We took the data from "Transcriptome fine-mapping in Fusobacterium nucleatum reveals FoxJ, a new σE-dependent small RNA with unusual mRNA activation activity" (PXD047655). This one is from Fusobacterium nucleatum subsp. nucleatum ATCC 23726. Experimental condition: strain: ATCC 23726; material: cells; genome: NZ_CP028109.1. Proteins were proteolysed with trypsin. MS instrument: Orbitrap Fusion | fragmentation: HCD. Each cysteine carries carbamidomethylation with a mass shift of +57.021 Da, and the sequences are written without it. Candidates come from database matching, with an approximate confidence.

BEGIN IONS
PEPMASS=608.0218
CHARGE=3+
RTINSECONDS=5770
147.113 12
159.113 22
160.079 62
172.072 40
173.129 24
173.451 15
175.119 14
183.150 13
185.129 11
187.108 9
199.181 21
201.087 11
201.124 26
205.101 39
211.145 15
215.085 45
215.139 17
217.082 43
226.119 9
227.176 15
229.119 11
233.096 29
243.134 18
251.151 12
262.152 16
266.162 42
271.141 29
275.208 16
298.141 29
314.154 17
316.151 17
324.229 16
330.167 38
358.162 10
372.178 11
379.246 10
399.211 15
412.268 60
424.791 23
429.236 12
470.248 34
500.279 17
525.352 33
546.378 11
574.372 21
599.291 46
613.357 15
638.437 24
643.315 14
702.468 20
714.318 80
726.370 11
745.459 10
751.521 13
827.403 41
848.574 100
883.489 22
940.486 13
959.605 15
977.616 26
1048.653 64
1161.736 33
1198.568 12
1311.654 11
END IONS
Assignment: MTVSEIIAEPLIIHKK (0.99)
Formula: C83H144N20O23S
Theoretical neutral mass: 1821.0434 Da
Matched intensity: 46%
Cleavages seen: 11 of 15
Protein: ABC transporter, ATP-binding protein (oppF4, D5RBU9)
Marked peaks: 147.113 (y1 +K); 275.208 (y2 +K); 412.268 (y3 +H); 525.352 (y4 +I); 638.437 (y5 +I); 751.521 (y6 +L); 848.574 (y7 +P); 424.791 (y7(2+)); 977.616 (y8 +E); 1048.653 (y9 +A); 1161.736 (y10 +I); 233.096 (b2 +MT); 959.605 (y8-18); 215.085 (b2-18); 314.154 (b3-18); 643.315 (b6-18); 205.101 (a2); 298.141 (internal-AEP); 316.151 (internal-VSE); 324.229 (internal-PLI); 330.167 (internal-SEI); 379.246 (internal-IHK); 429.236 (internal-VSEI); 574.372 (internal-PLIIH); 702.468 (internal-PLIIHK)
Looks chimeric with: GNVIKLEELLDEAHSR (3+), giving 172.072 (b2); 175.119 (y1); 262.152 (y2); 271.141 (b3); 399.211 (y3); 470.248 (y4); 599.291 (y5); 714.318 (y6); 827.403 (y7); 883.489 (b8); 940.486 (y8); 1198.568 (y10); 1311.654 (y11)